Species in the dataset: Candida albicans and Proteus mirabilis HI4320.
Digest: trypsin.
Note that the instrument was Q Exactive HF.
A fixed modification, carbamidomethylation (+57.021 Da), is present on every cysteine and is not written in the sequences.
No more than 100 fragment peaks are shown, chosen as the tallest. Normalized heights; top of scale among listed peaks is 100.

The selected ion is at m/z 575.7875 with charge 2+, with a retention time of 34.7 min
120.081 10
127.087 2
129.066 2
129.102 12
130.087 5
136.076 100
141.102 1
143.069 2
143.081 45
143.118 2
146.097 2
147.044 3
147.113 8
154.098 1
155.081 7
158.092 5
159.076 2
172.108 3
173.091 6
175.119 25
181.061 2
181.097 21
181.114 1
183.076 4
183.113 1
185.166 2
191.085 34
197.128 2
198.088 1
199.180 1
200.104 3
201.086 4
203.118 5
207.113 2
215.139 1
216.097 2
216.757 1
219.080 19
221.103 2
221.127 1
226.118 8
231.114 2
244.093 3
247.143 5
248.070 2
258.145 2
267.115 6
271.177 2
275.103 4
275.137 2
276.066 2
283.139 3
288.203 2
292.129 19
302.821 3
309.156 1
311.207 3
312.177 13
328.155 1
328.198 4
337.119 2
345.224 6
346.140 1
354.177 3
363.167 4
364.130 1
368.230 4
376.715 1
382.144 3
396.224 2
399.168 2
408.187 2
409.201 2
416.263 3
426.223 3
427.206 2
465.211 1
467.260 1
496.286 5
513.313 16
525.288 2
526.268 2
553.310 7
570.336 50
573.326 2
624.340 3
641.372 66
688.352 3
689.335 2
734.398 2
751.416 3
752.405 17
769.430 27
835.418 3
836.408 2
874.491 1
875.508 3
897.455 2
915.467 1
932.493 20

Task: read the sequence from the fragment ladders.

Precursor record: m/z 575.7875 | charge 2+ | neutral mass 1149.560 Da.

y series read C-terminus first; origin at water plus a proton (19.018):
y1 175.119: +156.101 = R
y2 288.203: +113.084 = L/I
y3 345.224: +57.021 = G
y4 416.263: +71.039 = A
y5 513.313: +97.050 = P
y6 570.336: +57.023 = G
y7 641.372: +71.036 = A
y8 769.430: +128.058 = Q
y9 932.493: +163.063 = Y
From the final y ion to the full peptide (MH+): 218.07 = a mass that would fit A + M(+15.99), or M + S

b series (read from the N-terminus; start 1.007, a proton):
b2 219.080: +218.073 = a mass that would fit A + M(+15.99), or M + S
b3 382.144: +163.064 = Y

What the steps support is <218.073>YQAGPAGLR; they leave the rest open. I and L are not distinguished.

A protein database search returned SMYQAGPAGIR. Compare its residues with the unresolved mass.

Gap 218.073 -> SM (218.073)
The whole peptide comes to 1149.560 Da, against 1149.560 measured.

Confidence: 0.99
Annotated peaks:
  127.087 int(GP-CO)
  129.066 int(AG)
  136.076 immonium Y
  155.081 int(GP)
  158.092 y_1-NH3
  172.108 int(QA-CO)
  175.119 y_1
  191.085 a_2
  200.104 int(QA)
  219.080 b_2
  226.118 int(AGP)
  271.177 y_2-NH3
  283.139 int(GPAG)
  288.203 y_2
  292.129 int(YQ)
  328.198 y_3-NH3
  345.224 y_3
  354.177 int(QAGP)
  363.167 int(YQA)
  364.130 b_3-H2O
  382.144 b_3
  416.263 y_4
  496.286 y_5-NH3
  513.313 y_5
  553.310 y_6-NH3
  570.336 y_6
  624.340 y_7-NH3
  641.372 y_7
  752.405 y_8-NH3
  769.430 y_8
  915.467 y_9-NH3
  932.493 y_9